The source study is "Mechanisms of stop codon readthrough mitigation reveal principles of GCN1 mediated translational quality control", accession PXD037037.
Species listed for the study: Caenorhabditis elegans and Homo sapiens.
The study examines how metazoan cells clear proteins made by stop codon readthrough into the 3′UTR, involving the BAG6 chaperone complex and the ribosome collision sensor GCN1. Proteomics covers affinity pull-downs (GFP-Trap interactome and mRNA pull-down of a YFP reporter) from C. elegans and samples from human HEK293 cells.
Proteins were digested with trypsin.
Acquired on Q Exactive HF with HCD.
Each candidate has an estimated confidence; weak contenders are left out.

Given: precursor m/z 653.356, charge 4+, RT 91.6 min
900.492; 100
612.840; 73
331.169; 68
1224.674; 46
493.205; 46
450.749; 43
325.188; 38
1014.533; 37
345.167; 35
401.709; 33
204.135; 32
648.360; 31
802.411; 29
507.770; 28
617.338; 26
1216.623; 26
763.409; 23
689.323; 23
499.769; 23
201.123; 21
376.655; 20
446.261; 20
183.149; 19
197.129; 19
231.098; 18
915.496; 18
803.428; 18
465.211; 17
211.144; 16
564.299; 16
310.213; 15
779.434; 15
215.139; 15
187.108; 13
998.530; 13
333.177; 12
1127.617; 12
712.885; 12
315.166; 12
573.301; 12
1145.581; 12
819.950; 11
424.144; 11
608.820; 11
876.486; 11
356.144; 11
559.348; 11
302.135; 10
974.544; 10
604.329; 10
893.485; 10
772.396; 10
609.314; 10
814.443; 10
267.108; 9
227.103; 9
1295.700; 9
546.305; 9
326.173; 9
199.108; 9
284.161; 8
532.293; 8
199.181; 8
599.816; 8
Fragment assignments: internal TEA = 302.135, internal PVL = 310.213, internal PLN = 325.188, internal PEE = 356.144, y7(2+) = 450.749, internal PEEH = 493.205, y8(2+) = 507.770, y4 = 546.305, y10-NH3(2+) = 604.329, y10(2+) = 612.840, y5 = 617.338, y11(2+) = 648.360, internal PEEHPV = 689.323, y12(2+) = 712.885, y13(2+) = 763.409, y6 = 803.428, y14(2+) = 819.950, y15(2+) = 876.486, y7 = 900.492, y17(2+) = 974.544, y8 = 1014.533, y9 = 1127.617, y10 = 1224.674, y11 = 1295.700
Peptide: VAPEEHPVLLTEAPLNPK[Carboxymethyl]ANREK
Confidence: likely
Measured neutral mass: 2609.395 Da